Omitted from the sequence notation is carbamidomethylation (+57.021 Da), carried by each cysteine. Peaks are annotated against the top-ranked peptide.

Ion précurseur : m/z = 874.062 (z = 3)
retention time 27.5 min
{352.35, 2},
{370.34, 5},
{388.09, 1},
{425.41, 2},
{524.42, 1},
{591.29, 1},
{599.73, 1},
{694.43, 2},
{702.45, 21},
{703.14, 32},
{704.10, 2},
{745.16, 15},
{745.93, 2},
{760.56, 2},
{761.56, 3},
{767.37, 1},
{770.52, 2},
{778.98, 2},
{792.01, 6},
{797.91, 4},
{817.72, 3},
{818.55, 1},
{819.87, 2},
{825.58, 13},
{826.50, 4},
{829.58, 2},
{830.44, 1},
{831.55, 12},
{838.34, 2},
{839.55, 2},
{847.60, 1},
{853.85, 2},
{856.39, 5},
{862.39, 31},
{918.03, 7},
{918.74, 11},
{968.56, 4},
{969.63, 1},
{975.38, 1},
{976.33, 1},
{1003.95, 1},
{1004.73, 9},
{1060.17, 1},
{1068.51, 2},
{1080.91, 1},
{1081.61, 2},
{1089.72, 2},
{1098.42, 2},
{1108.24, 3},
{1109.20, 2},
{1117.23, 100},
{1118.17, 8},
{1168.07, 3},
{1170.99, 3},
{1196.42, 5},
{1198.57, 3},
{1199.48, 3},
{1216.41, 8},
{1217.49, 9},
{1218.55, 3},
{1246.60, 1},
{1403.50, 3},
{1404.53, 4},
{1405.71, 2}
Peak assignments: [(1117.23, "y19^2"), (703.14, "y12^2"), (745.16, "y19^3"), (825.58, "y22-H2O^3"), (831.55, "y22^3"), (918.74, "y15^2"), (1004.73, "y17^2"), (1216.41, "b12"), (1404.53, "y12"), (797.91, "y21^3"), (968.56, "y8"), (1170.99, "b22-H2O^2"), (1098.42, "b21^2"), (1405.71, "y12 M+1"), (760.56, "y13^2"), (1068.51, "y18^2"), (969.63, "y8 M+1")]
Interpretation: GATGTPQGDCRDPPQ(deam)LENSNVYSR
Estimated probability: 45%
Next best: GATGTPQ(deam)GDCRDPPQLENSNVYSR (45%)
The peaks do not settle the modification site.
Observed mass: 2619.164 Da

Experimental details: Material from Verticillium longisporum was analysed. The study compares the secreted proteins (exoproteome) of the vascular plant pathogen Verticillium longisporum grown in different media, including non-plant media, pectin-rich simulated xylem medium and xylem sap extracted from Brassica napus. Pre-grown mycelium was shifted into each medium for four days, and supernatant proteins were analysed by gel-based label-free LC-MS/MS. Sample conditions: strain: Vl43; material: culture supernatant (exoproteome); medium: simulated xylem medium; time: 4 days in test medium after 4 days pre-culture. enzyme=trypsin. The instrument was LTQ Orbitrap Velos, and the fragmentation method was CID. The fragment scans are low resolution (about ±0.5 m/z).